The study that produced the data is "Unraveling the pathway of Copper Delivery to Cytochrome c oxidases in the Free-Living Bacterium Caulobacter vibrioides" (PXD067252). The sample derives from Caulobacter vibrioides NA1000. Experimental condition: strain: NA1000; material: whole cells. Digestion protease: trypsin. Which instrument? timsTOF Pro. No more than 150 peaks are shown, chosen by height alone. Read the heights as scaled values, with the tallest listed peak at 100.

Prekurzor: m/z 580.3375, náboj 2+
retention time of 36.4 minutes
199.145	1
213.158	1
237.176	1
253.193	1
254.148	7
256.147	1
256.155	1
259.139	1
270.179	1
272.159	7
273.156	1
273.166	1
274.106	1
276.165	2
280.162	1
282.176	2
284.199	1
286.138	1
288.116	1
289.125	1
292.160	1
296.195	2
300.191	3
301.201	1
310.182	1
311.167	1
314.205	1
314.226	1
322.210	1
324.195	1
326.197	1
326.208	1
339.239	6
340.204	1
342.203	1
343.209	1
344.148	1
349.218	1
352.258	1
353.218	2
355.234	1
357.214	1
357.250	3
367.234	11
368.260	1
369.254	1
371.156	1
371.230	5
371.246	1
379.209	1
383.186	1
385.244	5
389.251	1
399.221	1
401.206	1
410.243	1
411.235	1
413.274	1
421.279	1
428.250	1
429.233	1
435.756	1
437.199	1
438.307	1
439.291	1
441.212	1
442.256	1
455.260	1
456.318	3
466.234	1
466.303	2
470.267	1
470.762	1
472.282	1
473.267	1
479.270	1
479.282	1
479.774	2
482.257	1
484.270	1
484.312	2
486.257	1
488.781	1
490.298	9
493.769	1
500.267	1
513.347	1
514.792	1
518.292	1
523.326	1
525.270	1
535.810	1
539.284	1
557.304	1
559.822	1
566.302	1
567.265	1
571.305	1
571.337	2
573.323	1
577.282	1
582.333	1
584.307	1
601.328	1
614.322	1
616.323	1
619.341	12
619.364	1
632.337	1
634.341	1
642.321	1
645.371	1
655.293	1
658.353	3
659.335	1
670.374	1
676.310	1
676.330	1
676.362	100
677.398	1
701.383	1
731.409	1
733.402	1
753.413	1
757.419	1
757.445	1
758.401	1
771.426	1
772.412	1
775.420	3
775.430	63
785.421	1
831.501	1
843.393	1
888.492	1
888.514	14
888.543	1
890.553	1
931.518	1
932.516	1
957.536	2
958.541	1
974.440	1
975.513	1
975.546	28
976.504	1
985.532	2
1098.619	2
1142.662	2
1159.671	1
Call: ALSLVGETLTR
Probability correct: 99%
Mods: none
Chemical formula: C50H90N14O17
Calculated monoisotopic mass: 1158.6608 Da
Precursor mass error: -0.3 ppm
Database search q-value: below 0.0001
Peak assignments: 276.165 (y(2) +TR); 389.251 (y(3) +L); 490.298 (y(4) +T); 619.341 (y(5) +E); 676.362 (y(6) +G); 775.430 (y(7) +V); 888.514 (y(8) +L); 975.546 (y(9) +S); 272.159 (b(3) +ALS); 385.244 (b(4) +L); 484.312 (b(5) +V); 670.374 (b(7) +GE); 771.426 (b(8) +T); 259.139 (y(2)-NH3); 473.267 (y(4)-NH3); 601.328 (y(5)-H2O); 658.353 (y(6)-H2O); 659.335 (y(6)-NH3); 757.419 (y(7)-H2O); 758.401 (y(7)-NH3); 379.209 (y(7)-H2O++); 435.756 (y(8)-H2O++); 957.536 (y(9)-H2O); 479.270 (y(9)-H2O++); 535.810 (y(10)-H2O++); 254.148 (b(3)-H2O); 367.234 (b(4)-H2O); 466.303 (b(5)-H2O); 523.326 (b(6)-H2O); 753.413 (b(8)-H2O); 357.250 (a(4)); 456.318 (a(5)); 571.337 (precursor-H2O++); 1159.671 (precursor); 213.158 (int. LV); 270.179 (int. LVG); 286.138 (int. VGE); 288.116 (int. GET); 296.195 (int. LSL-H2O); 300.191 (int. SLV); 314.205 (int. LSL); 357.214 (int. SLVG); 399.221 (int. LVGE); 401.206 (int. GETL); 413.274 (int. LSLV); 958.541 (y(9)-H2O isotope)